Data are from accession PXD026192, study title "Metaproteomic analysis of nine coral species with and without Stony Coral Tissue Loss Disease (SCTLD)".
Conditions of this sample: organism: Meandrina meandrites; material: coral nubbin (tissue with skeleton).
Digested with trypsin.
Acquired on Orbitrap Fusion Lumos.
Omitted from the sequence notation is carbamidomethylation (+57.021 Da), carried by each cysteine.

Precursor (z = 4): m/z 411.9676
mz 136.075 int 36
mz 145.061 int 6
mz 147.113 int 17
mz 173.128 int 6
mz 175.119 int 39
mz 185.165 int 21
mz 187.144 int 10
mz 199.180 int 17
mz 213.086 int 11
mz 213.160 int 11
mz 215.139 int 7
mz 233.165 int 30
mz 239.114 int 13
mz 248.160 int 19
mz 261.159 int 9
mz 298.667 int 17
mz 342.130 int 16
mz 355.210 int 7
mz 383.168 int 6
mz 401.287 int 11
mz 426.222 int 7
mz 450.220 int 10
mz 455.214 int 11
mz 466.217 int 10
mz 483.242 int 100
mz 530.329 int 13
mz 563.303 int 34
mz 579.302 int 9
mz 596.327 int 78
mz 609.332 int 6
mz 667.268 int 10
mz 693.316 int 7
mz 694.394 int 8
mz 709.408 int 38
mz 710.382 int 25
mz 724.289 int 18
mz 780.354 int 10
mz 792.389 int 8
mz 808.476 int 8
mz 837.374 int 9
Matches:
#1 GSTHPDELVLLGNHR [confident, 99%]
Mass error: +2.0 ppm
Bonds covered: 9 of 14
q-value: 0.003
Neutral mass: 1643.841 Da
Cleavage: one end was not made by the enzyme
Stretches of unproven order: G1-S2, T3-H4, P5-E7, N13-H14
Fragment ions: b(2) 145.061, y(1) 175.119, internal LV-CO 185.165, internal PD 213.086, internal LV 213.160, internal TH 239.114, y(5)++ 298.667, internal PDE 342.130, y(6)++ 355.210, b(4) 383.168, y(3) 426.222, internal PDEL 455.214, y(4)-NH3 466.217, y(4) 483.242, y(5)-NH3 579.302, y(5) 596.327, y(6) 709.408, b(7) 724.289, y(7) 808.476, b(8) 837.374